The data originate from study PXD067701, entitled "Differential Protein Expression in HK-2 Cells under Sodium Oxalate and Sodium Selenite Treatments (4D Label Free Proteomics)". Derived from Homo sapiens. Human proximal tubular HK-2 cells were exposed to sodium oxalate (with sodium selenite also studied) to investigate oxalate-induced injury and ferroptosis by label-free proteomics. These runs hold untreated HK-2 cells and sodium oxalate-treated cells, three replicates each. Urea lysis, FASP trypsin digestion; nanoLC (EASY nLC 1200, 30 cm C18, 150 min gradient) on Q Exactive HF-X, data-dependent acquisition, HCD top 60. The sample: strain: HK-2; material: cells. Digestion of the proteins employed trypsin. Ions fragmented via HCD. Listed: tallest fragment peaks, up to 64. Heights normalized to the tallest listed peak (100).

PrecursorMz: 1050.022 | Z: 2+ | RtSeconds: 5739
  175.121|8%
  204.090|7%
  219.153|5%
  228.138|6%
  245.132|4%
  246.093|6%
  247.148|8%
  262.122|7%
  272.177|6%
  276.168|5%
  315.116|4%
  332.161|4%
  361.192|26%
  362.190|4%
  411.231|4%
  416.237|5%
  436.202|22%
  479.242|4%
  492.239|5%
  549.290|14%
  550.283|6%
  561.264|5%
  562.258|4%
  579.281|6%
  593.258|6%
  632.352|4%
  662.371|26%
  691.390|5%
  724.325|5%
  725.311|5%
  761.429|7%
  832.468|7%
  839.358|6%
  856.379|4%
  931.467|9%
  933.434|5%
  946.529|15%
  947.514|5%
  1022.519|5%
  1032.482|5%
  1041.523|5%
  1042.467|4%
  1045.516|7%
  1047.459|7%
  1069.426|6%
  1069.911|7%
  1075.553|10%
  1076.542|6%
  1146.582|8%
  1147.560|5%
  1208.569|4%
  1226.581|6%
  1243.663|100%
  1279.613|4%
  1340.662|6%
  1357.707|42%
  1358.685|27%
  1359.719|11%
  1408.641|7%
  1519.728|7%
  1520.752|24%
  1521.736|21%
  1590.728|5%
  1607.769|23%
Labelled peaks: y1 = 175.121; y2 = 276.168; y3 = 436.202; y4 = 549.290; y5 = 662.371; y6 = 761.429; y7 = 832.468; y8 = 946.529; y9 = 1075.553; y10 = 1146.582; y11 = 1243.663; y12 = 1357.707; y13 = 1520.752; y14 = 1607.769; b2 = 247.148; b3 = 361.192; b4 = 492.239; b7 = 856.379; y12-NH3 = 1340.662; y14-NH3 = 1590.728; b5-H2O = 561.264; b6-H2O = 724.325; b6-NH3 = 725.311; b7-NH3 = 839.358; a2 = 219.153; precursor-NH3++ = 1041.523; internal NM = 246.093; internal FN = 262.122
Peptide: VFNMSYNPAENAVLLC(cam)TR - confident, 99%
PTMs: carbamidomethylation on C16 | Chemical formula: C91H143N25O28S2 | Intensity explained: 63% | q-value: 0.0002 | Organism: Homo sapiens | Residues whose order the peaks leave open: V1-F2